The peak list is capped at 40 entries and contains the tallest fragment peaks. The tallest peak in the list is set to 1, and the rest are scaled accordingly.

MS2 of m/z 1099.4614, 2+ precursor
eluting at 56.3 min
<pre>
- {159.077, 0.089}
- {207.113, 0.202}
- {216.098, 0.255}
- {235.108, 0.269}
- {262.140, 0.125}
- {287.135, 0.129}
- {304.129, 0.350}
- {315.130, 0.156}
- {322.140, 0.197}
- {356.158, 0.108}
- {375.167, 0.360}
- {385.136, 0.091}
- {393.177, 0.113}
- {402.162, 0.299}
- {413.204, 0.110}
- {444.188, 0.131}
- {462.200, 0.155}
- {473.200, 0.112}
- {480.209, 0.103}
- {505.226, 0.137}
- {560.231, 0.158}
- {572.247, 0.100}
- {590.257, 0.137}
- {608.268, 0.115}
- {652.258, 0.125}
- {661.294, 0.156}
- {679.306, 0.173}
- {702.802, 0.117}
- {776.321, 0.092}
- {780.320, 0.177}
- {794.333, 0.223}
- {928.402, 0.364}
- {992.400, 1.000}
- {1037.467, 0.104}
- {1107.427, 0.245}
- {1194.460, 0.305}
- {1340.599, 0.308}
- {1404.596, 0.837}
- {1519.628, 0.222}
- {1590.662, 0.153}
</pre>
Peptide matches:
#1 SFSASQADPLSDPDQM[+15.9949]NEDK (99%)
Formula: C89H136N24O39S | Monoisotopic mass: 2196.9117 Da | Precursor mass error: -1.6 ppm | Intensity explained: 91% | Backbone bonds with an ion: 14 of 19 | Species: Homo sapiens | Precursor neutral mass: 2196.908 Da | Stretches of unproven order: S1-F2, P9-L10, P13-D14, N17-E18, D19-K20
What each peak is:
y2: 262.14
y4: 505.23
y5: 652.26
y6: 780.32
y8: 992.40
y9: 1107.43
y10: 1194.46
y12: 1404.60
y12++: 702.80
y13: 1519.63
y14: 1590.66
b2: 235.11
b3: 322.14
b4: 393.18
b5: 480.21
b6: 608.27
b7: 679.31
b8: 794.33
y8-CH4SO: 928.40
y12-CH4SO: 1340.60
b3-H2O: 304.13
b4-H2O: 375.17
b5-H2O: 462.20
b6-H2O: 590.26
b7-H2O: 661.29
b8-H2O: 776.32
a2: 207.11
internal SA: 159.08
internal SQ: 216.10
internal ASQ: 287.14
internal QAD: 315.13
internal SQAD: 402.16
internal DPLS: 413.20

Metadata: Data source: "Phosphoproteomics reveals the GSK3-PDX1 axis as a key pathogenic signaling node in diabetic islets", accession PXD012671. The study covers Homo sapiens and Mus musculus. Experimental condition: material: pancreatic islets. Enzyme: trypsin. These are HCD spectra acquired on Q Exactive.